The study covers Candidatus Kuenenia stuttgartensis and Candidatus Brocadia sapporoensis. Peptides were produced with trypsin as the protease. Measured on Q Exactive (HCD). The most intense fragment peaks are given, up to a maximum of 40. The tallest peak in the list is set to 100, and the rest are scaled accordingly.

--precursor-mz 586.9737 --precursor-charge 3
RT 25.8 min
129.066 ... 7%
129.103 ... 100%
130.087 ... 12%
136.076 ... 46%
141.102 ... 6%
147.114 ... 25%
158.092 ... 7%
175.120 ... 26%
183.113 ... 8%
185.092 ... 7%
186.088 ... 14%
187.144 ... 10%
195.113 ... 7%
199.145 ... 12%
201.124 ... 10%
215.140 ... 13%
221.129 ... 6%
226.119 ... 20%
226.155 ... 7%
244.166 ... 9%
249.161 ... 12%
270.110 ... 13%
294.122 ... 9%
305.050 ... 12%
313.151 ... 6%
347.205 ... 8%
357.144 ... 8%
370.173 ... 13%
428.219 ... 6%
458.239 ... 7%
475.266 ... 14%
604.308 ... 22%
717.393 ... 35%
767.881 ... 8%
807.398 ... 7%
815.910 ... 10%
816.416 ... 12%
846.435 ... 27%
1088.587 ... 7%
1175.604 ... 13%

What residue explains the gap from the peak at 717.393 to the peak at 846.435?
The distance between the peaks is 129.042, which fits the residue mass of glutamate (E), 129.043.

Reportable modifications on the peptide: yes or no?
Modifications to report: none.

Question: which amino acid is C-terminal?
Arginine, R.

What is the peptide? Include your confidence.
KPGDSVSNKELEQATR - 0.99

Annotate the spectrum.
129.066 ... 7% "?"
129.103 ... 100% "?"
130.087 ... 12% "?"
136.076 ... 46% "?"
141.102 ... 6% "?"
147.114 ... 25% "?"
158.092 ... 7% "y1-17"
175.120 ... 26% "y1"
183.113 ... 8% "?"
185.092 ... 7% "?"
186.088 ... 14% "?"
187.144 ... 10% "?"
195.113 ... 7% "?"
199.145 ... 12% "?"
201.124 ... 10% "?"
215.140 ... 13% "?"
221.129 ... 6% "?"
226.119 ... 20% "?"
226.155 ... 7% "b2"
244.166 ... 9% "?"
249.161 ... 12% "?"
270.110 ... 13% "int PGD"
294.122 ... 9% "?"
305.050 ... 12% "?"
313.151 ... 6% "?"
347.205 ... 8% "y3"
357.144 ... 8% "int PGDS"
370.173 ... 13% "?"
428.219 ... 6% "?"
458.239 ... 7% "y4-17"
475.266 ... 14% "y4"
604.308 ... 22% "y5"
717.393 ... 35% "y6"
767.881 ... 8% "?"
807.398 ... 7% "y15-17^2"
815.910 ... 10% "y15^2"
816.416 ... 12% "y15^2 iso1"
846.435 ... 27% "y7"
1088.587 ... 7% "?"
1175.604 ... 13% "y10"

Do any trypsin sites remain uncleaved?
1, after K9.

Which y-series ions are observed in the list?
y1, y3, y4, y5, y6, y7, y10 and y15.